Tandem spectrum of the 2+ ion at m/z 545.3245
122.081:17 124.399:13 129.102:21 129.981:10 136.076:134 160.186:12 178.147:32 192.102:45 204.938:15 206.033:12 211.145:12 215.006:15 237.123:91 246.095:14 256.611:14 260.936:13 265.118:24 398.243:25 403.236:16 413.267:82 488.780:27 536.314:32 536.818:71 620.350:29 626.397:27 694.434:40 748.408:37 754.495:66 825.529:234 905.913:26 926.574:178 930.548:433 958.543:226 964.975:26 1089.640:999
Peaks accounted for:
136.076 → Y immonium
211.145 → internal PI
237.123 → a2
265.118 → b2
413.267 → y7 2+
536.314 → precursor-H2O 2+
620.350 → b5
626.397 → y5
748.408 → b6
754.495 → y6
825.529 → y7
926.574 → y8
930.548 → a8
958.543 → b8
1089.640 → precursor
Interpretation: YTAKRQPIL (0.99)
Precursor error: +0.2 ppm; Backbone bonds with an ion: 7 of 8; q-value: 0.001; Organism: Homo sapiens; Observed mass: 1088.634 Da

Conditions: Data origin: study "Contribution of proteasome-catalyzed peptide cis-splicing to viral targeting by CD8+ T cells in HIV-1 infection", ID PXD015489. Species: Homo sapiens. Sample conditions: strain: CD4.221 HLA-C*03:03 transfectant; material: B cell line cells; treatment: HIV-1 NL4-3 infection; extract: HLA class I-bound peptides (W6/32 immunoprecipitation). Digestion enzyme: none used. Instrument for these spectra: Orbitrap Fusion Lumos.